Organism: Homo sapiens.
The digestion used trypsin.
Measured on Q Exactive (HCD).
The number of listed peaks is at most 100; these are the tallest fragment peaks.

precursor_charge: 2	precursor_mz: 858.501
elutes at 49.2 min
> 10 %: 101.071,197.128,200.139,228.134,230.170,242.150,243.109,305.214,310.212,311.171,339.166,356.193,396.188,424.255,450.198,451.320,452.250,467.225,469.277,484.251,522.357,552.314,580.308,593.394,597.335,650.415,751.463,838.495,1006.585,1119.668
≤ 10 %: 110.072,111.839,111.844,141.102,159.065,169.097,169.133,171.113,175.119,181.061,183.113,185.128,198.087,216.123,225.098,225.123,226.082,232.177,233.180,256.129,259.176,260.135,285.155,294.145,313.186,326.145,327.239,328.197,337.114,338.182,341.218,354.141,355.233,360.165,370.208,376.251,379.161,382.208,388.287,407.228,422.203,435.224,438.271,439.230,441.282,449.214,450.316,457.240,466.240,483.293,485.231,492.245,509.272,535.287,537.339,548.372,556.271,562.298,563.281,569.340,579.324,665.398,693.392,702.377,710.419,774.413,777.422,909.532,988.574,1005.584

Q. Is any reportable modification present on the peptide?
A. Yes. Present: a TMTpro tag on K15.

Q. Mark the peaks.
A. y1 +K(tmtpro) = 451.320 | y2 +A = 522.357 | y3 +A = 593.394 | y4 +G = 650.415 | y5 +T = 751.463 | y6 +S = 838.495 | y7 +A = 909.532 | y8 +P = 1006.585 | y9 +I = 1119.668 | b3 +GAL = 242.150 | b4 +Q = 370.208 | b5 +N = 484.251 | b6 +I = 597.335 | b7 +I = 710.419 | y8-H2O = 988.574 | b5-H2O = 466.240 | b5-NH3 = 467.225 | b6-H2O = 579.324 | b6-NH3 = 580.308 | b7-NH3 = 693.392 | a2 = 101.071 | a6 = 569.340 | PA-CO internal = 141.102 | PA internal = 169.097 | AL internal = 185.128 | NI-CO internal = 200.139 | NI internal = 228.134 | QN internal = 243.109 | PAS internal = 256.129 | ALQ internal = 313.186 | NII internal = 341.218 | LQN internal = 356.193 | NIIP internal = 438.271 | LQNI internal = 469.277 | whole tag = 305.214

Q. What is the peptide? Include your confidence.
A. GALQNIIPASTGAAK(tmtpro)
Confidence: 99%

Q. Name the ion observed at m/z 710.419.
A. The m/z 710.419 peak is b7, meaning the first 7 residues (GALQNII), charge 1+.

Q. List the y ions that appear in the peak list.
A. y1, y2, y3, y4, y5, y6, y7, y8 and y9.

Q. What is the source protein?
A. Glyceraldehyde-3-phosphate dehydrogenase (GAPDH, P04406), residues 201 to 215.